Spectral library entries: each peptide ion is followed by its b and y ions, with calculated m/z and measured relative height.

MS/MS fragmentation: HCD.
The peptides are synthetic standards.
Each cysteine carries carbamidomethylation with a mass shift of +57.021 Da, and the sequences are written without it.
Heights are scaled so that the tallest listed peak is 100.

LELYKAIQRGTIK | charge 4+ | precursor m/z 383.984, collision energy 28
147.113;35% = y1
243.134;48% = b2
260.197;4% = y2
338.885;6% = y9^3+
351.716;15% = y6^2+
356.218;10% = b3
393.240;27% = y10^3+
408.259;25% = y7^2+
418.266;4% = y4
430.935;79% = y11^3+
443.777;85% = y8^2+
473.949;65% = y12^3+
507.825;100% = y9^2+
558.332;2% = b9^2+
574.367;2% = y5
589.356;92% = y10^2+
637.367;8% = b11^2+
645.898;6% = y11^2+
702.426;8% = y6
815.510;6% = y7
886.547;15% = y8

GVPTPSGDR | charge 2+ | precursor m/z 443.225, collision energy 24
157.097;6% = b2
266.130;12% = y5^2+
316.654;2% = y6^2+
365.180;100% = y7^2+
531.252;52% = y5
632.300;4% = y6
711.331;2% = b8
729.353;23% = y7

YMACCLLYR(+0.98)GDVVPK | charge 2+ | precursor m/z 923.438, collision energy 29
147.113;7% = y1
244.166;100% = y2
295.111;25% = b2
343.234;15% = y3
366.148;13% = b3
442.302;8% = y4
526.179;6% = b4
557.329;3% = y5
614.351;28% = y6
686.209;3% = b5
740.868;2% = y12^2+
771.436;11% = y7
799.294;9% = b6
912.378;12% = b7
934.499;28% = y8
1047.583;18% = y9
1075.441;8% = b8
1160.667;10% = y10
1320.698;10% = y11
1404.574;2% = b11
1480.729;5% = y12
1551.766;5% = y13

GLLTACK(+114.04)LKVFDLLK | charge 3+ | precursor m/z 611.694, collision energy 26
147.113;2% = y1
171.113;11% = b2
187.144;1% = y3^2+
284.197;8% = b3
373.281;2% = y3
385.245;4% = b4
609.384;2% = y9^2+
689.400;14% = y10^2+
724.918;34% = y11^2+
734.445;2% = y6
775.442;100% = y12^2+
831.984;62% = y13^2+

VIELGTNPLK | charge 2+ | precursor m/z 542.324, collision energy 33
147.113;10% = y1
213.160;51% = b2
260.197;3% = y2
342.202;18% = b3
357.250;42% = y3
471.293;10% = y4
572.340;9% = y5
629.362;52% = y6
742.446;48% = y7
871.488;100% = y8
984.572;10% = y9

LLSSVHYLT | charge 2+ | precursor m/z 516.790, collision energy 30
120.066;20% = y1
227.175;61% = b2
233.150;3% = y2
314.207;6% = b3
319.187;2% = b6^2+
396.213;3% = y3
400.719;4% = b7^2+
460.248;2% = y8^2+
533.272;23% = y4
632.340;5% = y5
637.367;5% = b6
719.372;9% = y6
800.430;17% = b7
806.404;100% = y7
913.514;5% = b8
919.488;22% = y8

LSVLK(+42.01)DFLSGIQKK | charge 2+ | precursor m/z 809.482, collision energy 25
147.113;17% = y1
201.123;9% = b2
275.208;18% = y2
300.192;30% = b3
403.266;26% = y3
413.276;14% = b4
516.350;3% = y4
573.372;29% = y5
583.381;16% = b5
603.348;21% = y10^2+
608.353;3% = b11^2+
659.890;75% = y11^2+
660.404;72% = y6
698.408;24% = b6
709.424;79% = y12^2+
752.940;41% = y13^2+
773.488;27% = y7
845.477;12% = b7
920.556;49% = y8
958.561;15% = b8
1035.583;100% = y9
1045.593;10% = b9
1102.614;4% = b10
1205.689;67% = y10
1215.698;14% = b11
1318.773;30% = y11
1343.757;8% = b12
1417.841;3% = y12

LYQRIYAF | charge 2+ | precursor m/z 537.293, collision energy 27
166.086;100% = y1
237.123;28% = y2
277.155;16% = b2
337.703;3% = b5^2+
400.187;4% = y3
419.235;6% = b6^2+
454.753;6% = b7^2+
561.314;13% = b4
669.372;9% = y5
674.398;20% = b5
797.430;70% = y6
837.462;42% = b6
908.499;48% = b7
960.494;29% = y7

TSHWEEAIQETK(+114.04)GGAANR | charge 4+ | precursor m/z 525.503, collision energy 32
175.119;13% = y1
189.087;1% = b2
289.162;10% = y2
326.146;15% = b3
360.199;21% = y3
385.659;2% = b6^2+
394.212;16% = y7^2+
421.177;9% = b7^2+
431.236;12% = y4
444.736;17% = y8^2+
477.719;2% = b8^2+
488.258;23% = y5
509.257;6% = y9^2+
512.225;11% = b4
545.279;100% = y6
573.286;11% = y10^2+
629.829;4% = y11^2+
641.268;14% = b5
665.347;4% = y12^2+
729.868;3% = y13^2+
770.310;23% = b6
787.417;13% = y7
841.348;69% = b7
888.465;13% = y8
954.432;8% = b8
1017.507;7% = y9

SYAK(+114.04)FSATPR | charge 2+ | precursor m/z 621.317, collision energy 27
175.119;2% = y1
251.103;24% = b2
272.172;25% = y2
322.140;10% = b3
373.219;15% = y3
444.257;11% = y4
460.751;21% = y7^2+
496.270;50% = y8^2+
531.289;45% = y5
564.278;41% = b4
577.801;8% = y9^2+
678.357;100% = y6
711.346;9% = b5
798.378;2% = b6
869.415;5% = b7
920.495;32% = y7
970.463;8% = b8
991.532;46% = y8